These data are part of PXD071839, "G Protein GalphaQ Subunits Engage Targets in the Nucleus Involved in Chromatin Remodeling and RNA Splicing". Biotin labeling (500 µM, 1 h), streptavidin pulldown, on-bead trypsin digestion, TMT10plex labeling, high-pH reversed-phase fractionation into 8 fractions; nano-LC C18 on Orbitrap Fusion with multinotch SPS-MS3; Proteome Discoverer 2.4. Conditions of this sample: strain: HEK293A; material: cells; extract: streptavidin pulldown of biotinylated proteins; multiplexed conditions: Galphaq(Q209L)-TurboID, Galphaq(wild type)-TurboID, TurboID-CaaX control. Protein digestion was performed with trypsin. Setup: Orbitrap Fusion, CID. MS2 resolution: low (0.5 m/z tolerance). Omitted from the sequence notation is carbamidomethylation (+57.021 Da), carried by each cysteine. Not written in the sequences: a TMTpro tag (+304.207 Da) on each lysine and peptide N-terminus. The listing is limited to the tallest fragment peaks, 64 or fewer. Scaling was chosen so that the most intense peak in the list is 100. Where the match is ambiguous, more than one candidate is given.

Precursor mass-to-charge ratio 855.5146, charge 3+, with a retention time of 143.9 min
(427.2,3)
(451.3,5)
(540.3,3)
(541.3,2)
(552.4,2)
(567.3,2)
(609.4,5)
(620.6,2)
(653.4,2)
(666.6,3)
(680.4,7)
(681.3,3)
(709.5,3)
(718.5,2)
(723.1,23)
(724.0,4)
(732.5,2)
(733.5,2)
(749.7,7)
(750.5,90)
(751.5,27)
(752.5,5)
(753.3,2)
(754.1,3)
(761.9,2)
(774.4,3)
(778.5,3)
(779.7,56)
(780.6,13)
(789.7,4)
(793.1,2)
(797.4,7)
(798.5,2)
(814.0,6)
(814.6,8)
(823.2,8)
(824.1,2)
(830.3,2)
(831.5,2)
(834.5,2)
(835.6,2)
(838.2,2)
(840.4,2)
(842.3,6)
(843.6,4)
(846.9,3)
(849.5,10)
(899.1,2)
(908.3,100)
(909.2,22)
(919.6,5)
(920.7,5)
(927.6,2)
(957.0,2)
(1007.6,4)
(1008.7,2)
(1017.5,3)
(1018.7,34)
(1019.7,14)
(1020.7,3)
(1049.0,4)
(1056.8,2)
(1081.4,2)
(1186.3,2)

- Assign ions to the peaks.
  451.3 y1 +K, 552.4 y2 +T, 653.4 y3 +T, 750.5 y4 +P, 849.5 y5 +V, 920.7 y6 +A, 1007.6 y7 +S, 919.6 b6, 1018.7 b7 +V, 723.1 b11++, 779.7 b12++ +I, 908.3 b15++ +SAV, 732.5 y4-H2O, 831.5 y5-H2O, 751.5 y4 13C, 1008.7 y7 13C, 1019.7 b7 13C

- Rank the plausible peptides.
    SIVTTLVPSELISAVPTTK (almost certain)

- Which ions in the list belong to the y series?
  y1, y2, y3, y4, y5, y6 and y7.

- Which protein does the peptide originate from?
  Nuclear receptor coactivator 6 (NCOA6, Q14686), residues 1916 to 1934.

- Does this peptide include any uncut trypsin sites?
  No site was missed.

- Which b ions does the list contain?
  b6, b7, b11, b12 and b15.